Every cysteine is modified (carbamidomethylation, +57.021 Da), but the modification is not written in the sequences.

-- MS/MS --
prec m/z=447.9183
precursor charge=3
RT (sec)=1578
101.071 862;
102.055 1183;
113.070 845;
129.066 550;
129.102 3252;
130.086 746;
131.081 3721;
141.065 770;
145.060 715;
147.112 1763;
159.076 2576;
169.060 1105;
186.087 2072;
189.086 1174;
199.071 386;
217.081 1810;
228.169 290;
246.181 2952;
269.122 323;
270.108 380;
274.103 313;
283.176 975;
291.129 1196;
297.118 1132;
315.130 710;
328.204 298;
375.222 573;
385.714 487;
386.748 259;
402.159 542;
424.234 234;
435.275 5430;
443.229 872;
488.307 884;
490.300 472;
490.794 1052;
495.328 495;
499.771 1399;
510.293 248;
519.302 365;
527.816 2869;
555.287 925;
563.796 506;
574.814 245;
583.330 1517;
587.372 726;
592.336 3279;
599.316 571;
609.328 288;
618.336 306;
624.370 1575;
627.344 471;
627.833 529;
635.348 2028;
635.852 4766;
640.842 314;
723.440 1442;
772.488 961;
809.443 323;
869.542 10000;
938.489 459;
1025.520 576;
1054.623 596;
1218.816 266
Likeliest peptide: ASEGQPGKVIEVK
Reliability: very strong, 99%
Modified residues: none
Precursor mass error: +2.3 ppm
Backbone bonds with an ion: 10 of 12
From protein: Ester hydrolase C11orf54 (C11orf54, Q9H0W9)
Position in protein: 162-174
Residues whose order the peaks leave open: G4-Q5, G7-K8
Ion assignments: 147.11 = y1+ +K, 246.18 = y2+ +V, 375.22 = y3+ +E, 488.31 = y4+ +I, 587.37 = y5+ +V, 772.49 = y7+ +GK, 386.75 = y7++, 869.54 = y8+ +P, 435.28 = y8++, 1054.62 = y10+ +GQ, 527.82 = y10++, 592.34 = y11++ +E, 635.85 = y12++ +S, 424.23 = y12+++, 159.08 = b2+ +AS, 129.10 = y1-H2O+, 130.09 = y1-NH3+, 228.17 = y2-H2O+, 490.30 = y9-H2O++, 490.79 = y9-NH3++, 519.30 = y10-NH3++, 583.33 = y11-H2O++, 627.34 = y12-NH3++, 141.07 = b2-H2O+, 270.11 = b3-H2O+, 131.08 = a2+, 186.09 = internal GQ, 189.09 = internal SE-CO, 199.07 = internal SE-H2O, 217.08 = internal SE, 274.10 = internal SEG, 283.18 = internal PGK, 297.12 = internal EGQ-H2O, 315.13 = internal EGQ, 402.16 = internal SEGQ, 495.33 = internal PGKVI, 624.37 = internal PGKVIE, 101.07 = Q immonium, 102.06 = E immonium

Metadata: Sampled organism(s): Homo sapiens. MS/MS fragmentation: HCD.